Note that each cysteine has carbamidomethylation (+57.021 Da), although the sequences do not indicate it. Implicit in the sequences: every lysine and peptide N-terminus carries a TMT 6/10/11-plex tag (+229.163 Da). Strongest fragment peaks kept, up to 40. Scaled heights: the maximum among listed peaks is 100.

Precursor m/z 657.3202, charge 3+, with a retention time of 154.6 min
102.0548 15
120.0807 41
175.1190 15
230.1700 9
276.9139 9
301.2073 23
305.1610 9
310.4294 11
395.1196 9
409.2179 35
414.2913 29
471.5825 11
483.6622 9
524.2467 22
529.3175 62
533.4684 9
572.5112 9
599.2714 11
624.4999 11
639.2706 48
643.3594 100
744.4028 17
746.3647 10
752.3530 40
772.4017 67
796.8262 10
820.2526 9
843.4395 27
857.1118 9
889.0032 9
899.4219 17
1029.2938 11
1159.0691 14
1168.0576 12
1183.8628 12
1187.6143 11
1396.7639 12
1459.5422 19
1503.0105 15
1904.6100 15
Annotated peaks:
y1 +R	175.12
y3 +SF	409.22
y4 +D	524.25
y5 +D	639.27
y6 +I	752.35
y7 +F	899.42
b1 +A	301.21
b2 +I	414.29
b3 +D	529.32
b4 +N	643.36
b5 +E	772.40
b6 +A	843.44
y2-NH3	305.16
a5	744.40
imm E	102.05
imm F	120.08
cleaved tag	230.17
Candidates:
1. AIDNEANNFIDDSFR (high)
Mods: only the fixed ones; Chemical formula: C82[13C]4H129N22[15N]O30; Calculated monoisotopic mass: 1968.9380 Da; Share of listed intensity explained: 69%; Measured neutral mass: 1968.939 Da; Order not fixed by the main ion series: S13-F14

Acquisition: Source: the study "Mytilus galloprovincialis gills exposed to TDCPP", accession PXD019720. The biological source of the sample is Mytilus galloprovincialis. The sample: run type: fraction series; material: gills; mixed conditions: control, solvent control (acetone) and TDCPP 10 µg/L at 7 and 28 days; extract: high pH reversed-phase peptide fraction; fraction: fraction 2. The protease used was trypsin. The mass spectrometer was LTQ Orbitrap Elite.